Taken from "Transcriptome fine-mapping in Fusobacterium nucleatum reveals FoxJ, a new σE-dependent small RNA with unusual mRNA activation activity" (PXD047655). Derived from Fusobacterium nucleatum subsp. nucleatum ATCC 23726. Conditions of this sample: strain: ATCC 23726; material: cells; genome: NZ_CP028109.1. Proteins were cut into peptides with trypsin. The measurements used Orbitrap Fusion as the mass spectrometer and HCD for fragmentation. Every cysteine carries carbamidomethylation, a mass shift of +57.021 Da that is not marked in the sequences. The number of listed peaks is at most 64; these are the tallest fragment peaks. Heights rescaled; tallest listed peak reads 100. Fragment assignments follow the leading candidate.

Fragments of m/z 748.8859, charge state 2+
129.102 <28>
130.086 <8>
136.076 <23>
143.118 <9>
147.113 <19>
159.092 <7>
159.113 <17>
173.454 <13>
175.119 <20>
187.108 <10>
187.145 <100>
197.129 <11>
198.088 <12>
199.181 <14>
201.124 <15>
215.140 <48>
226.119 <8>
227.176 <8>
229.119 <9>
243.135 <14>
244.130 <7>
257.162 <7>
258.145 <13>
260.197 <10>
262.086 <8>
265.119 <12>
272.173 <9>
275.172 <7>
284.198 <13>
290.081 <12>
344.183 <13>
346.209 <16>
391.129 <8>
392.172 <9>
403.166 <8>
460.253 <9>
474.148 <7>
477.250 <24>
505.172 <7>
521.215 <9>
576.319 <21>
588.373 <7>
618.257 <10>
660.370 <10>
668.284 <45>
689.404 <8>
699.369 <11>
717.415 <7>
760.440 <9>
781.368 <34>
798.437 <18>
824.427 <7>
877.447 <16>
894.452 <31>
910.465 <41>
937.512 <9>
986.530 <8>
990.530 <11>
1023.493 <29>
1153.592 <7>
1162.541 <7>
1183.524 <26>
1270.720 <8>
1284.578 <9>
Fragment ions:
147.11 → y1
260.20 → y2
588.37 → y5
717.42 → y6
877.45 → y7
990.53 → y8
1153.59 → y9
215.14 → b2
344.18 → b3
129.10 → y1-H2O
130.09 → y1-NH3
197.13 → b2-H2O
187.15 → a2
391.13 → CET internal
403.17 → LCE internal
505.17 → CETN internal
136.08 → imm(Y)
Ranking:
  TIEYLCETNIIK (prob. 99%)
Calculated monoisotopic mass: 1495.7592 Da
Bond coverage: 8 of 11
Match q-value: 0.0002
Precursor neutral mass: 1495.757 Da
Order taken from the database: T1-I2, T8-I10
Another precursor seems to contribute: LDKLDNVVSVDDGDAIVMAQK (3+, m/z 749.05): b2 229.12, y2 275.17, y3 346.21, y4 477.25, y5 576.32, y6 689.40, b6 699.37, y7 760.44, b7 798.44, y11 1162.54